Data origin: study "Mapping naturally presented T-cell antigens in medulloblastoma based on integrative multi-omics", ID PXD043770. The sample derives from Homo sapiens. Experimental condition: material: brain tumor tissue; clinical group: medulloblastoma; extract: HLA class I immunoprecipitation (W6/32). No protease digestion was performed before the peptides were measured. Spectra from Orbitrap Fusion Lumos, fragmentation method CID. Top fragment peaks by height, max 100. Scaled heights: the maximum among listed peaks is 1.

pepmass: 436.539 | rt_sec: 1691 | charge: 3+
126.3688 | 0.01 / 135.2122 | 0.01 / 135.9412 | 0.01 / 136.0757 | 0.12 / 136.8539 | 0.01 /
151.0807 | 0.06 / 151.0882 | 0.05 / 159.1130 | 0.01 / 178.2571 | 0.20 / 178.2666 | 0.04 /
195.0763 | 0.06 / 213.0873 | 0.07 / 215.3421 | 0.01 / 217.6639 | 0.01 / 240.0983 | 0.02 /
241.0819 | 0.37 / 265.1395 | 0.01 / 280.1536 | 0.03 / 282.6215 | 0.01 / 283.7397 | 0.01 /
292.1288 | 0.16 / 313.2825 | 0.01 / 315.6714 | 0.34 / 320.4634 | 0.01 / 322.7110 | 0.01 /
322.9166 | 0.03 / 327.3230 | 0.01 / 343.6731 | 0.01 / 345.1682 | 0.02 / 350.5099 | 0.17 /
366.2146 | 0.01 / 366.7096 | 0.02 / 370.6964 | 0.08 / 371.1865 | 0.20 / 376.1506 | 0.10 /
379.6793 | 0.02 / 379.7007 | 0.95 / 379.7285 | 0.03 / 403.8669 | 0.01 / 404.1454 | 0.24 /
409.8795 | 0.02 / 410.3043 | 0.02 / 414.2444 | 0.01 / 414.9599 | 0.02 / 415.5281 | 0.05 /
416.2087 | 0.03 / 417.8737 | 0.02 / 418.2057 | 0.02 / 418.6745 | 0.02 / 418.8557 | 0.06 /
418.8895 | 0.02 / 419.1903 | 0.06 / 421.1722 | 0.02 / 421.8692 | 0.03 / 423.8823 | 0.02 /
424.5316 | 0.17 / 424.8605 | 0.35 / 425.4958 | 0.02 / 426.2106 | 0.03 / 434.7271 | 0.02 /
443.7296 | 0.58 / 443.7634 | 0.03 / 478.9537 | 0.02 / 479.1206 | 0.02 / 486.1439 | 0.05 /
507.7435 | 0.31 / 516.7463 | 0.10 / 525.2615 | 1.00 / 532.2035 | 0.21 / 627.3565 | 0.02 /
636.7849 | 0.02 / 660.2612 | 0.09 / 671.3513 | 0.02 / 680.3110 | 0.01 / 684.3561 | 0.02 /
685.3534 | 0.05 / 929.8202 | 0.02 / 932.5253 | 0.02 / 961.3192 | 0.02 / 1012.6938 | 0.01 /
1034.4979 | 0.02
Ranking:
1. EEYQQAQHKF: 99%
Mods: none; Monoisotopic mass: 1306.5942 Da; Bonds covered: 5 of 9; Species: Homo sapiens; Observed mass: 1306.595 Da; Residues whose order the peaks leave open: Q7-F10
Ions assigned:
ion	m/z
immonium Y	136.0757
b2-H2O	241.0819
y4 2+	280.1536
YQ internal	292.1288
y5 2+	315.6714
y8 3+	350.5099
y6-NH3 2+	371.1865
y6 2+	379.7007
b3-H2O	404.1454
EYQ internal	421.1722
y7 2+	443.7296
y8-NH3 2+	516.7463
y8 2+	525.2615
b4-H2O	532.2035
b5-H2O	660.2612